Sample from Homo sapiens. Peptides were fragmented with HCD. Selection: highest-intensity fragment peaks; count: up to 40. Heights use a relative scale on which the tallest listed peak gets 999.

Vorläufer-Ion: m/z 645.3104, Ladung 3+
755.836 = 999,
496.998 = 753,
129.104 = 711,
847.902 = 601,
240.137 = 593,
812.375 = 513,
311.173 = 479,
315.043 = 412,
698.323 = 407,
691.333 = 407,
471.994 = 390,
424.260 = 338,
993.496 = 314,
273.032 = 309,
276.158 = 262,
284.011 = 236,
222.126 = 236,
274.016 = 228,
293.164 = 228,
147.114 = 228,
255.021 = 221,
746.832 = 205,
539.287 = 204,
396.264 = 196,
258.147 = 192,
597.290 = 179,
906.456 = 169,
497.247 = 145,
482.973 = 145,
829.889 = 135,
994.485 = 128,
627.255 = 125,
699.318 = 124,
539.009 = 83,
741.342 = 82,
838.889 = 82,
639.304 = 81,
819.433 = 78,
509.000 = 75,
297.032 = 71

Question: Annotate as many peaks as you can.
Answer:
147.114 → y1
276.158 → y2
691.333 → y6
819.433 → y7
906.456 → y8
993.496 → y9
497.247 → y9++
597.290 → y11++
698.323 → y13++
755.836 → y14++
847.902 → y16++
240.137 → b2
311.173 → b3
424.260 → b4
539.287 → b5
741.342 → b7
829.889 → b16++
129.104 → y1-H2O
258.147 → y2-H2O
746.832 → y14-H2O++
838.889 → y16-H2O++
222.126 → b2-H2O
293.164 → b3-H2O
396.264 → a4
639.304 → prec-H2O+++

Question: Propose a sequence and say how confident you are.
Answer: [Gln->pyro-Glu]-QKALDSDAESSKSQAEEK
Posterior probability: 99%

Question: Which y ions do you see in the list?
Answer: y1, y2, y6, y7, y8, y9, y11, y13, y14 and y16.

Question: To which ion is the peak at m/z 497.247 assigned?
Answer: m/z 497.247 represents y9++, namely the last 9 residues (SSKSQAEEK), charge 2+.

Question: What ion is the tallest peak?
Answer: The ion at m/z 755.836 is y14++, corresponding to the last 14 residues (DSDAESSKSQAEEK), charge 2+.